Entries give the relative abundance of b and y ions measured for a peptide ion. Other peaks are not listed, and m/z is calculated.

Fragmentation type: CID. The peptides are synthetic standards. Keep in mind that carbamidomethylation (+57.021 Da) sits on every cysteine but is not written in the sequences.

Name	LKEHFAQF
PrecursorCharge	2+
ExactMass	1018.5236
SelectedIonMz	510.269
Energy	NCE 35
mz	Abund	annotation
166.086	600	y1
242.186	500	b2
294.145	800	y2
363.700	300	b6^2+
365.182	400	y3
371.229	500	b3
427.730	10000	b7^2+
453.727	900	y7^2+
649.309	400	y5
655.356	1100	b5
726.393	1500	b6
778.352	1400	y6
854.452	1000	b7
906.447	200	y7
END

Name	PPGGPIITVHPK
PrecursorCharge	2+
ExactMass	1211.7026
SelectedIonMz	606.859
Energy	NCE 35
mz	Abund	annotation
244.166	2700	y2
252.134	100	b3
309.156	200	b4
381.224	500	y3
406.208	200	b5
452.784	200	y8^2+
480.293	200	y4
481.295	200	y9^2+
485.279	1600	b10^2+
509.806	300	y10^2+
519.293	300	b6
533.806	300	b11^2+
558.332	5000	y11^2+
581.341	700	y5
632.377	500	b7
694.425	400	y6
733.424	200	b8
832.493	1300	b9
904.561	500	y8
961.583	200	y9
969.552	10000	b10
1018.604	500	y10
1066.604	200	b11
1115.657	500	y11
END

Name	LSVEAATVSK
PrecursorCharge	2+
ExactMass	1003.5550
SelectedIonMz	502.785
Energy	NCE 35
mz	Abund	annotation
147.113	200	y1
201.123	3601	b2
234.145	1200	y2
300.192	600	b3
333.213	900	y3
353.193	100	y7^2+
402.727	6802	y8^2+
429.234	2400	b4
434.261	2800	y4
446.243	700	y9^2+
571.309	800	b6
576.335	6699	y6
672.356	300	b7
705.378	9102	y7
771.425	300	b8
804.446	10000	y8
858.457	400	b9
891.478	2300	y9
END

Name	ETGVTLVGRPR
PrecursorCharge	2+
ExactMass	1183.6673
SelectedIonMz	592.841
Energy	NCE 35
mz	Abund	annotation
175.119	345	y1
272.172	690	y2
288.119	460	b3
349.227	345	y6^2+
387.187	115	b4
399.751	575	y7^2+
428.273	345	y3
449.285	230	y8^2+
457.259	115	b9^2+
477.796	575	y9^2+
485.294	1494	y4
488.235	230	b5
505.785	230	b10^2+
528.320	4138	y10^2+
584.363	10000	y5
601.319	345	b6
697.447	575	y6
798.494	804	y7
913.510	804	b9
1010.563	345	b10
1055.632	230	y10
END

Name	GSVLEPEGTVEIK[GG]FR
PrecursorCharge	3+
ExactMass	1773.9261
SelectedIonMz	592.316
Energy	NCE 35
mz	Abund	annotation
244.129	700	b3
282.666	100	y3^2+
322.187	300	y2
339.208	200	y4^2+
357.213	900	b4
403.730	100	y5^2+
453.264	200	y6^2+
486.256	1801	b5
532.298	200	y8^2+
564.325	1000	y3
583.309	500	b6
645.346	10000	y10^2+
677.409	300	y4
709.867	5400	y11^2+
712.351	100	b7
727.380	200	b13^2+
766.409	7700	y12^2+
800.914	100	b14^2+
806.452	500	y5
815.944	1400	y13^2+
870.420	100	b9
END

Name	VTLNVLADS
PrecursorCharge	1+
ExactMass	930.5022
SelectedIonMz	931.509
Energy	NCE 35
mz	Abund	annotation
405.198	200	y4
428.250	1300	b4
504.266	600	y5
527.319	3401	b5
618.309	700	y6
640.403	4800	b6
711.440	5200	b7
731.393	900	y7
826.467	10000	b8
832.441	400	y8
END

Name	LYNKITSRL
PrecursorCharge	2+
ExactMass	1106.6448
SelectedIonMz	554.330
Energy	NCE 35
mz	Abund	annotation
277.155	900	b2
288.203	200	y2
359.235	300	y6^2+
375.235	800	y3
391.198	700	b3
410.732	400	b7^2+
416.256	3501	y7^2+
476.283	10000	y4
488.782	3000	b8^2+
497.788	7100	y8^2+
519.293	900	b4
589.367	7202	y5
632.377	1500	b5
717.462	2000	y6
733.424	300	b6
831.505	2500	y7
994.568	100	y8
END

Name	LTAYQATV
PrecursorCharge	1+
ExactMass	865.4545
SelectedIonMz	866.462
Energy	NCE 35
mz	Abund	annotation
418.230	1639	y4
449.239	656	b4
577.298	5083	b5
581.293	1803	y5
648.335	10000	b6
652.330	984	y6
749.383	8853	b7
END

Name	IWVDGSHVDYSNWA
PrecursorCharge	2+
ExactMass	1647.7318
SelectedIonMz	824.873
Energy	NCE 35
mz	Abund	annotation
276.134	300	y2
300.171	400	b2
390.177	200	y3
399.239	100	b3
477.209	500	y4
514.266	300	b4
568.244	100	y10^2+
586.772	100	b10^2+
630.288	300	b11^2+
640.273	400	y5
658.320	200	b6
675.291	100	y12^2+
687.310	900	b12^2+
755.299	300	y6
768.331	400	y13^2+
780.349	10000	b13^2+
795.378	500	b7
854.368	100	y7
894.447	600	b8
991.427	200	y8
1009.474	1000	b9
1078.459	100	y9
1135.480	500	y10
1172.537	1801	b10
1250.507	400	y11
1259.569	700	b11
1349.576	700	y12
1373.612	1700	b12
END